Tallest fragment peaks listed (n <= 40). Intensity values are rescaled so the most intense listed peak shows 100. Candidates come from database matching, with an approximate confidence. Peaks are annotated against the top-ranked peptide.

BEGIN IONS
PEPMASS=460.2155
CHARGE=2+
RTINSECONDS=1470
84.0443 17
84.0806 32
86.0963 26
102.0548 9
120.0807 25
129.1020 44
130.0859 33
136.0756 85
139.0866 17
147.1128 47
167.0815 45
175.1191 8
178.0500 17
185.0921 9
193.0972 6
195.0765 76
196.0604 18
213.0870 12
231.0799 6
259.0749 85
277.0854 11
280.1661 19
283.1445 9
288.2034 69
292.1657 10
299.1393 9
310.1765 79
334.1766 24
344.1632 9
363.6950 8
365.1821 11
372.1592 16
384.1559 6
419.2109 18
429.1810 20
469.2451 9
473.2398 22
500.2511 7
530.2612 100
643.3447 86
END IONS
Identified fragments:
mz,ion
147.1128,y1 +K
310.1765,y2 +Y
473.2398,y3 +Y
530.2612,y4 +G
643.3447,y5 +L
277.0854,b2 +EM[Oxidation]
129.1020,y1-H2O
130.0859,y1-NH3
292.1657,y2-H2O
213.0870,b2-CH4SO
259.0749,b2-H2O
372.1592,b3-H2O
429.1810,b4-H2O
102.0548,a1
334.1766,int(LGY)
384.1559,int(GYY)
84.0443,imm. E-H2O
84.0806,imm. K-NH3
86.0963,imm. L/I
136.0756,imm. Y
Ranked matches:
#1 EM[Oxidation]LGYYK, probability 99%
PTMs: oxidation on M2; Monoisotopic mass: 918.4157 Da; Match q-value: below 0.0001; Neutral mass: 918.416 Da; Stretches of unproven order: E1-M2

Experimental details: Species of origin: Lathyrus oleraceus. The sample: material: chloroplast membrane fraction; extract: sucrose gradient membrane fraction, in-gel tryptic digest. Proteins were digested with trypsin. Recorded on Orbitrap Eclipse.